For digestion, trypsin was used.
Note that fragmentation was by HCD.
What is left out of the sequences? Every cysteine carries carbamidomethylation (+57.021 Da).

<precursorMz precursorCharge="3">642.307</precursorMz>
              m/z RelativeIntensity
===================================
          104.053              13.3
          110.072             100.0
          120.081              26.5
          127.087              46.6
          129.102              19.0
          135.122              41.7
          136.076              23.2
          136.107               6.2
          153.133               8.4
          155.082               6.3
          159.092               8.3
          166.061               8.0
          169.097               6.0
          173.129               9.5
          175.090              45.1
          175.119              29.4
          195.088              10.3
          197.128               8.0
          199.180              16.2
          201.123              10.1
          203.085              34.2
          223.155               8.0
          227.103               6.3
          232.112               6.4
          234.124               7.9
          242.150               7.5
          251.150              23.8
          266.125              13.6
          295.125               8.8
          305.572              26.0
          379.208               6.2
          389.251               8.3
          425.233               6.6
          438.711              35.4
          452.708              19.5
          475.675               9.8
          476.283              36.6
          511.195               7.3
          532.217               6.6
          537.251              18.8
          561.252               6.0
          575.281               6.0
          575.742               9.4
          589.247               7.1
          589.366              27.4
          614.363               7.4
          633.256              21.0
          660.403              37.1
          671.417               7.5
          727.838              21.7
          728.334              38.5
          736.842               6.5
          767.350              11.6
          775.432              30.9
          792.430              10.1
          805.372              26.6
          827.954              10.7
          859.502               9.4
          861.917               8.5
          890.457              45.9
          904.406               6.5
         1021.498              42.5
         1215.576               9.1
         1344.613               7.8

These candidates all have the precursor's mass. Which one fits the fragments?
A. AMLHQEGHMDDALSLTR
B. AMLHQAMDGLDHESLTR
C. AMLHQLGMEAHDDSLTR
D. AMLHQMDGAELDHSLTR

A: AMLHQEGHMDDALSLTR.

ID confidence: 99%
Annotation: 104.05 -> immonium M, 110.07 -> immonium H, 173.13 -> int LS-CO, 175.09 -> a2, 175.12 -> y1, 195.09 -> int GH, 201.12 -> int LS, 203.09 -> b2, 223.16 -> int LH-CO, 251.15 -> int LH, 266.13 -> int HQ, 379.21 -> int LHQ, 389.25 -> y3, 452.71 -> b8²⁺, 476.28 -> y4, 537.25 -> y14³⁺, 575.74 -> b10²⁺, 589.37 -> y5, 633.26 -> b11²⁺, 660.40 -> y6, 727.84 -> y13-H2O²⁺, 728.33 -> y13-NH3²⁺, 736.84 -> y13²⁺, 767.35 -> b7, 775.43 -> y7, 805.37 -> y14²⁺, 861.92 -> y15²⁺, 890.46 -> y8, 904.41 -> b8, 1021.50 -> y9, 1215.58 -> y11, 1344.61 -> y12